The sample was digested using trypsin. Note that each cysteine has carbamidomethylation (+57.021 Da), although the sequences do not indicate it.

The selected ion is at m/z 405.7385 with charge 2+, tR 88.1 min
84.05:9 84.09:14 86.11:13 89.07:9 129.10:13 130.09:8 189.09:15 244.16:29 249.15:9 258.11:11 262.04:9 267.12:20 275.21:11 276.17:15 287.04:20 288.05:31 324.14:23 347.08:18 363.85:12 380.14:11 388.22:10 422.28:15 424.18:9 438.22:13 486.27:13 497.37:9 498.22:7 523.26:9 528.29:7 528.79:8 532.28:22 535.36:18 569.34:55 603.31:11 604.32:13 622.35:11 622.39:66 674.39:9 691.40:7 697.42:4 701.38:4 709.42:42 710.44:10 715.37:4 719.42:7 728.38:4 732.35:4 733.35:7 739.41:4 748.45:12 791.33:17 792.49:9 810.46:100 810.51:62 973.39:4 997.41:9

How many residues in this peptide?
The peptide has 7 residues.

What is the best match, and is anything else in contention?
{"TSSIFKK": "confident"}

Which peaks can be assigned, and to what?
129.10 -> y(1)-H2O | 130.09 -> y(1)-NH3 | 189.09 -> b(2) | 258.11 -> b(3)-H2O | 275.21 -> y(2) | 422.28 -> y(3) | 535.36 -> y(4) | 622.39 -> y(5) | 691.40 -> y(6)-H2O | 709.42 -> y(6)

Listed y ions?
y2, y3, y4, y5 and y6.

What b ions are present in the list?
b2.

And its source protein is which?
Type I restriction enzyme endonuclease subunit (B0X69_06635, A0A4Y4WWU9, Helicobacter pylori), residues 983 to 989; number of other genes with the same peptide: 16.